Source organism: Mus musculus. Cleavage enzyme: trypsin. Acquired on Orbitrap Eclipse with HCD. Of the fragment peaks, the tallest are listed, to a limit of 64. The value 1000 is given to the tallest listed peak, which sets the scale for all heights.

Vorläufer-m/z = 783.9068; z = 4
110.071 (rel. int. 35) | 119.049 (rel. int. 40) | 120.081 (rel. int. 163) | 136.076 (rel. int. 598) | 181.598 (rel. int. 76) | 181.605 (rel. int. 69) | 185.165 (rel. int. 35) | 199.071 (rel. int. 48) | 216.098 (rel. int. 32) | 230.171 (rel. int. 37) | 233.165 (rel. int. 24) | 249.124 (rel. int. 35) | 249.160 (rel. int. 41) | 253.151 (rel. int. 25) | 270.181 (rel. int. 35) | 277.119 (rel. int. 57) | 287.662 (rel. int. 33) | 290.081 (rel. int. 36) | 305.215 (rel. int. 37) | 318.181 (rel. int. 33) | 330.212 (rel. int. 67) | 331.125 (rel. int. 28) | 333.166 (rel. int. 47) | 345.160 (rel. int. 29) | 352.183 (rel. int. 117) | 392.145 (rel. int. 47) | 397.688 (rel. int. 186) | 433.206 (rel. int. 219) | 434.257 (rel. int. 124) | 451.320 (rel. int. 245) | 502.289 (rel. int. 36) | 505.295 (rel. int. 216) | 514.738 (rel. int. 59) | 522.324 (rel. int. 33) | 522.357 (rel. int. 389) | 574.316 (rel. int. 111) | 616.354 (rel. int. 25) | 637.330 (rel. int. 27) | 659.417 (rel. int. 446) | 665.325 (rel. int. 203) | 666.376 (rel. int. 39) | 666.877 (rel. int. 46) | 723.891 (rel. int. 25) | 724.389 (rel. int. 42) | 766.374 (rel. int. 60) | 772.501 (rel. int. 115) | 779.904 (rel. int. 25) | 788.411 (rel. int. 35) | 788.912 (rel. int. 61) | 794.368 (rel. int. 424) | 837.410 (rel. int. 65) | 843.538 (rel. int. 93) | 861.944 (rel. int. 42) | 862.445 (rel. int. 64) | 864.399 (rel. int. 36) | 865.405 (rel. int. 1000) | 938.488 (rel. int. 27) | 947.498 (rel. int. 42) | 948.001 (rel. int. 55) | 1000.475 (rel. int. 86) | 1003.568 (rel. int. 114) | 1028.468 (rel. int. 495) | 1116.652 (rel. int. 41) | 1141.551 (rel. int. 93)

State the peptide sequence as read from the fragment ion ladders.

Neutral mass 3131.598 Da (precursor m/z 783.9068, 4+).

y ions in order from the C-terminus, measured from water plus a proton (19.018):
y1 451.320: +432.302 = K(+304.21)
y2 522.357: +71.037 = A
y3 659.417: +137.060 = H
y4 772.501: +113.084 = L/I
y5 843.538: +71.037 = A
y6 1003.568: +160.030 = C(+57.02)
y7 1116.652: +113.084 = L/I
From the final y ion to the full peptide (MH+): 2015.95 = a gap, not read here

b ladder (N-terminus first), start = proton (1.007):
b1 434.257: +433.250 = E with the terminal +304.21
b2 505.295: +71.038 = A
b3 665.325: +160.030 = C(+57.02)
b4 794.368: +129.043 = E
b5 865.405: +71.037 = A
b6 1028.468: +163.063 = Y
b7 1141.551: +113.083 = L/I

From b 1141.551, y 1116.652 and the neutral mass: 875.41 = a gap, not read here

That gives [+304.2071]-EAC[+57.0215]EAYL(875.41 Da)LC[+57.0215]ALHAK[+304.2071]; these steps do not settle the rest. Mass does not tell L from I, so L stands for either.

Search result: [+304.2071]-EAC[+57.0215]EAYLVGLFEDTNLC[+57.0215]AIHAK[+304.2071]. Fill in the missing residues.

875.41: VGLFEDTN, 875.402 by calculation
Its calculated mass is 3131.592 Da, and the precursor gives 3131.598.

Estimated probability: 99%
Explained peaks:
865.405	b5
136.076	imm Y
1028.468	b6
659.417	y3
794.368	b4
522.357	y2
451.320	y1
505.295	b2
665.325	b3
120.081	imm F
434.257	b1
772.501	y4
1003.568	y6
1141.551	b7
843.538	y5
1000.475	a6
330.212	y3(2+)
837.410	a5
862.445	y12(2+) iso1
788.912	y11(2+) iso1
766.374	a4
277.119	int. FE
392.145	int. FED
666.877	y9(2+) iso1
861.944	y12(2+)
724.389	y10(2+) iso1
1116.652	y7
666.376	y9(2+)
305.215	intact tag
502.289	y6(2+)
290.081	int. C[+57.0215]E
788.411	y11(2+)
249.124	int. FE-28
270.181	int. LVG
110.071	imm H
318.181	int. GLF
216.098	int. TN
345.160	int. LC[+57.0215]A
331.125	int. DTN
637.330	a3
938.488	y14-17(2+)
723.891	y10(2+)
779.904	y11-17(2+)